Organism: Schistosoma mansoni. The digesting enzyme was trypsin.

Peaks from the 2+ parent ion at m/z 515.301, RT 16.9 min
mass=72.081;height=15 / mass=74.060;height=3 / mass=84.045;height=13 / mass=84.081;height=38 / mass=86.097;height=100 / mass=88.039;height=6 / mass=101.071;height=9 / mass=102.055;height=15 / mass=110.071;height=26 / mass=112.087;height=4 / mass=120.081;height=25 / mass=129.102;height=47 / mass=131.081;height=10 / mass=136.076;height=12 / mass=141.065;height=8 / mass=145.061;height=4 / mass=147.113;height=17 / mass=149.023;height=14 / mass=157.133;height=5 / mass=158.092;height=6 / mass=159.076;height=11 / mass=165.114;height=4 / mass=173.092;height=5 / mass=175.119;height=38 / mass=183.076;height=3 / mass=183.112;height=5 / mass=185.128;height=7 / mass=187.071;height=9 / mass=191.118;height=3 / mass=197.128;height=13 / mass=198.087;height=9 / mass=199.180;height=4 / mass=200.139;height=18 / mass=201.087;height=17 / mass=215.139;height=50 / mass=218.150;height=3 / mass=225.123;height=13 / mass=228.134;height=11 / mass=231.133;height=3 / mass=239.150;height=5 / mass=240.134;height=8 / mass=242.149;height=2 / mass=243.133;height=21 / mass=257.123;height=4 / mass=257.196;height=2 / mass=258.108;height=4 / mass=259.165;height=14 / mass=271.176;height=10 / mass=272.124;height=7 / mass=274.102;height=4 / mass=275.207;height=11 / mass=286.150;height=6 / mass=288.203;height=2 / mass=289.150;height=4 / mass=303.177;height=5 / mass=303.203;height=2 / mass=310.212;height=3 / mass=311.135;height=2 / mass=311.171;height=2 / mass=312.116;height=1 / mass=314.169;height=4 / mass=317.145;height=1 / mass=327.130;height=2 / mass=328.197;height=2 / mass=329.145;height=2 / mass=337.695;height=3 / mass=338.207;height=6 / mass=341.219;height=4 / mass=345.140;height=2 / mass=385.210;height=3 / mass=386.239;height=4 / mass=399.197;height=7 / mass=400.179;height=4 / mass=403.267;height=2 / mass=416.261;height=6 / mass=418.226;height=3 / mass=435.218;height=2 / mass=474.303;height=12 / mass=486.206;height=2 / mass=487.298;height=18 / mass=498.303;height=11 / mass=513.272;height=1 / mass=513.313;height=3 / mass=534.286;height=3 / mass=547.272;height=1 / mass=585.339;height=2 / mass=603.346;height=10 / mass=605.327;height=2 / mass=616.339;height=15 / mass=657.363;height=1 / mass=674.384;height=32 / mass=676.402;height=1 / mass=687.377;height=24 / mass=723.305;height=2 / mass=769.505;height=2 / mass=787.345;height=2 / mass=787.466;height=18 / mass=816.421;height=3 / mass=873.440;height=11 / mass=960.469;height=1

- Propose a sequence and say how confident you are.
  1. ELIAEAQKK - almost certain, 99%

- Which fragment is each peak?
  * 147.113 = y1+
* 275.207 = y2+
* 403.267 = y3+
* 474.303 = y4+
* 603.346 = y5+
* 674.384 = y6+
* 337.695 = y6++
* 787.466 = y7+
* 243.133 = b2+
* 129.102 = y1-H2O+
* 257.196 = y2-H2O+
* 386.239 = y3-NH3+
* 585.339 = y5-H2O+
* 225.123 = b2-H2O+
* 338.207 = b3-H2O+
* 102.055 = a1+
* 215.139 = a2+
* 272.124 = internal AEA
* 311.135 = internal EAQ-H2O
* 314.169 = internal IAE
* 328.197 = internal AQK
* 329.145 = internal EAQ
* 385.210 = internal IAEA
* 400.179 = internal AEAQ
* 84.045 = imm E-H2O
* 84.081 = imm K-NH3
* 86.097 = imm L/I
* 101.071 = imm Q

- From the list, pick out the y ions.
  y1, y2, y3, y4, y5, y6 and y7.

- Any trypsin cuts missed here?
  1 (after K8).

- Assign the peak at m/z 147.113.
  It is y1+ at m/z 147.113: the last residue (K), charge 1+.

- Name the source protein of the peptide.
  Putative soluble NSF attachment protein (SNAP) (A0A3Q0KGK8), residues 10 to 18.